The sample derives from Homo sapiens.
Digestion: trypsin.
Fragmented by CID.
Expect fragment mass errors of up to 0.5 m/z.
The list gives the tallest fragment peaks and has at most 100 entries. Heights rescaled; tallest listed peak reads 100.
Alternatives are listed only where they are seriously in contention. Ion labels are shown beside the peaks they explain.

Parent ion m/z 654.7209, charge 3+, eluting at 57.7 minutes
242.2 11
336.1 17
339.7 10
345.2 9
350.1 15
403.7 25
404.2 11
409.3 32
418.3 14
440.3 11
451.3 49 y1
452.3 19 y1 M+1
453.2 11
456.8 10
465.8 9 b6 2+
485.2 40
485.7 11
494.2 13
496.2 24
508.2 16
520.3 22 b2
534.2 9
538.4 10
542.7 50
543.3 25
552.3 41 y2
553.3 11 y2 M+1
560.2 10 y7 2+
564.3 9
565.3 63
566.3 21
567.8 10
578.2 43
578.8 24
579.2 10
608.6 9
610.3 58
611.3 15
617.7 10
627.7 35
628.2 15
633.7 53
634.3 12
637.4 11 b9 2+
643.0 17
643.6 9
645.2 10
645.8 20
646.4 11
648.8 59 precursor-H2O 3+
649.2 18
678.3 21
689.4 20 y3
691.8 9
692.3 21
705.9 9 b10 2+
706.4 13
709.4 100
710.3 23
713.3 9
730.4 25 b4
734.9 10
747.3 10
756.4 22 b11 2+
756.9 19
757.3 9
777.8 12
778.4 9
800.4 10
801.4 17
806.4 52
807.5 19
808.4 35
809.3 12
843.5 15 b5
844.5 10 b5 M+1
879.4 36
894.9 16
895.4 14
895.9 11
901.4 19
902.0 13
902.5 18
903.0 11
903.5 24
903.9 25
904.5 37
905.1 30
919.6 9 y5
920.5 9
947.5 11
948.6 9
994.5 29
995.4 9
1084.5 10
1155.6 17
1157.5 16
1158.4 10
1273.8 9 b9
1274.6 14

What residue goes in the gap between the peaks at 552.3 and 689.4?
The separation is 137.1, consistent with histidine (H) at residue mass 137.1.

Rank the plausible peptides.
1. (tmtpro)-SQPLISLTEHTK(tmtpro) (confidence 0.99)